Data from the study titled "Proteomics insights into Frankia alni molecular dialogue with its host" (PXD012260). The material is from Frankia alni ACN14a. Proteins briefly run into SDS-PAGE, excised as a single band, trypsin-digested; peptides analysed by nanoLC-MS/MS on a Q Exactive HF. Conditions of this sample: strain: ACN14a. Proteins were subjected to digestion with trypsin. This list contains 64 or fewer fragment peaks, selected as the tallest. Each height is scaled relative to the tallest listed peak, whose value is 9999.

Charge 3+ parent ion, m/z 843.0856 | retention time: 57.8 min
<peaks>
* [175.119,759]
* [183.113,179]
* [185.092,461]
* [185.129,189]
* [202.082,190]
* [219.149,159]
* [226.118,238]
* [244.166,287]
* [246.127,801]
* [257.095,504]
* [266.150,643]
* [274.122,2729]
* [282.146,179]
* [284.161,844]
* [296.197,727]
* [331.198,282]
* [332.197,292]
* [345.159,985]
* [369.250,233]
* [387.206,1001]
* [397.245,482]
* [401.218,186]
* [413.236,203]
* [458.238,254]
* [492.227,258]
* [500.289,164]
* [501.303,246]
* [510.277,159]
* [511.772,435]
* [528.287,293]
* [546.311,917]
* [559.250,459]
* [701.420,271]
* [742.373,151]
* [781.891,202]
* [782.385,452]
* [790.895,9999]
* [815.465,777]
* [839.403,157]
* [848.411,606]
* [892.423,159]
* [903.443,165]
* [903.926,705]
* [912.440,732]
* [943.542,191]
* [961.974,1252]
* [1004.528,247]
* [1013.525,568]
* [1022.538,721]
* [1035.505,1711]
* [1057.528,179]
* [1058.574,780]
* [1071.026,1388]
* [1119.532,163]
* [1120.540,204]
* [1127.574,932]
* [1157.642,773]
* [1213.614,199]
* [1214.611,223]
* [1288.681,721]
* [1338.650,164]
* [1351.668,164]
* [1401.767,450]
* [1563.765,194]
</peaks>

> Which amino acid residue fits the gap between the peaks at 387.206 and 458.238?
A difference of 71.032 is observed; it matches alanine (A), residue mass 71.037.

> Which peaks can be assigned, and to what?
{"y1": 175.119, "internal-LA": 185.129, "internal-PQ": 226.118, "a2": 246.127, "b2": 274.122, "internal-LAF": 332.197, "internal-C[Carbamidomethyl]LA": 345.159, "b3": 387.206, "b4": 458.238, "internal-C[Carbamidomethyl]LAF": 492.227, "y8++": 511.772, "y4": 546.311, "internal-PQFAD": 559.250, "y12++": 742.373, "y13-H2O++": 781.891, "y13-NH3++": 782.385, "y13++": 790.895, "y14-H2O++": 839.403, "y14++": 848.411, "y7-NH3": 892.423, "y15-NH3++": 903.926, "y15++": 912.440, "y16++": 961.974, "y8-H2O": 1004.528, "y8": 1022.538, "y17++": 1035.505, "y18++": 1071.026, "y9-NH3": 1120.540, "y19++": 1127.574, "y11-NH3": 1338.650, "y13-NH3": 1563.765}

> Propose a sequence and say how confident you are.
- LC[Carbamidomethyl]LAFVQDPQFADLFTDSQRR (99%)